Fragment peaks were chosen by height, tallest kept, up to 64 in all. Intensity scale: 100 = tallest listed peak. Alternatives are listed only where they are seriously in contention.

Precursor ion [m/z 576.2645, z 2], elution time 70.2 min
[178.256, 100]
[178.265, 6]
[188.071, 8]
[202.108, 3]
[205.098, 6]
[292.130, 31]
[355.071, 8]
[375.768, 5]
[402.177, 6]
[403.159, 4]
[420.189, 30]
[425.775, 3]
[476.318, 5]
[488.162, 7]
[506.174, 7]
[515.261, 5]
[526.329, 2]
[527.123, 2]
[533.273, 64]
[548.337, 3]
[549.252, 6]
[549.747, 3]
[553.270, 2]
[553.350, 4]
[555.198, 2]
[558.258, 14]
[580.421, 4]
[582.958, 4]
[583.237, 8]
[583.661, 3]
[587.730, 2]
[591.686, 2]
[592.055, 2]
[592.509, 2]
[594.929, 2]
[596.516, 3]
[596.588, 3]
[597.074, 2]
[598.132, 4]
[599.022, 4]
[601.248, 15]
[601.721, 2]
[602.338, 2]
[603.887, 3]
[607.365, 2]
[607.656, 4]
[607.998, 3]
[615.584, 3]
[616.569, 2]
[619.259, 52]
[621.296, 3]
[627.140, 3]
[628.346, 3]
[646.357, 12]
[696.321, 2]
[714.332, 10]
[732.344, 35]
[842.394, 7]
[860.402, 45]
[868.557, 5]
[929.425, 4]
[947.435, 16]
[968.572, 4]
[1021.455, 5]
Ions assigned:
205.098,y1
292.130,y2
402.177,y3-H2O
403.159,y3-NH3
420.189,y3
488.162,b5-H2O
506.174,b5
515.261,y4-H2O
533.273,y4
601.248,b6-H2O
619.259,b6
628.346,y5-H2O
646.357,y5
714.332,b7-H2O
732.344,b7
842.394,b8-H2O
860.402,b8
929.425,b9-H2O
947.435,b9
Best candidate: ESSDSLLQSW (0.99)
PTMs: none
Formula: C49H74N12O20
Monoisotopic mass: 1150.5142 Da
Mass error: +0.2 ppm
Matched intensity: 57%
Bonds covered: 5 of 9
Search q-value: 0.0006
From protein: Protein C-ets-2 (ETS2, P15036)
Protein positions: 287-296
Organism: Homo sapiens
Measured neutral mass: 1150.514 Da
Order not fixed by the main ion series: E1-S5

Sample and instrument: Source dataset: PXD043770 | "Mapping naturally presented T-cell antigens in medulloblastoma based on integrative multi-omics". The sample was obtained from Homo sapiens. The sample: material: brain tumor tissue; clinical group: medulloblastoma; extract: HLA class I immunoprecipitation (W6/32). Digestion protocol: none (no protease). The mass spectrometer used was Orbitrap Fusion Lumos, with CID as the fragmentation method.